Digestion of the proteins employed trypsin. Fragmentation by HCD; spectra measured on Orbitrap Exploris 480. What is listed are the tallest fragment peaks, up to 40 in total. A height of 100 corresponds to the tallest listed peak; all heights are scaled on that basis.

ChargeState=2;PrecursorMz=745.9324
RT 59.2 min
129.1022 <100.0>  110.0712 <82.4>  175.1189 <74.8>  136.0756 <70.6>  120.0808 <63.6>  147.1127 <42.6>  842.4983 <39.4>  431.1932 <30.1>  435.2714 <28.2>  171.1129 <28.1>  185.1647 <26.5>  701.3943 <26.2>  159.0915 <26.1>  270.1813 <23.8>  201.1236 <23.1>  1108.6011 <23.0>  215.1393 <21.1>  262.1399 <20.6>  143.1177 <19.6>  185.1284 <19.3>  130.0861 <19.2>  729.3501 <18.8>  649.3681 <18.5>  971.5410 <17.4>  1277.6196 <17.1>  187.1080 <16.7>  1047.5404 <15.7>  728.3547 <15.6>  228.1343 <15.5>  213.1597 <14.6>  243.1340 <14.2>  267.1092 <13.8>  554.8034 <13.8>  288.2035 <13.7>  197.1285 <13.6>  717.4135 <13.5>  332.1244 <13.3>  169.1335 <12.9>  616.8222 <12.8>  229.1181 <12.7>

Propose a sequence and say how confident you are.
{"GIVLHEPSVLAIDK": "high, 99%"}

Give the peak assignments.
110.0712 → H immonium
129.1022 → y1-H2O
130.0861 → y1-NH3
143.1177 → a2
147.1127 → y1
171.1129 → b2
262.1399 → y2
270.1813 → b3
554.8034 → y10 2+
649.3681 → b6
842.4983 → y8
971.5410 → y9
1108.6011 → y10

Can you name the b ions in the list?
b2, b3 and b6.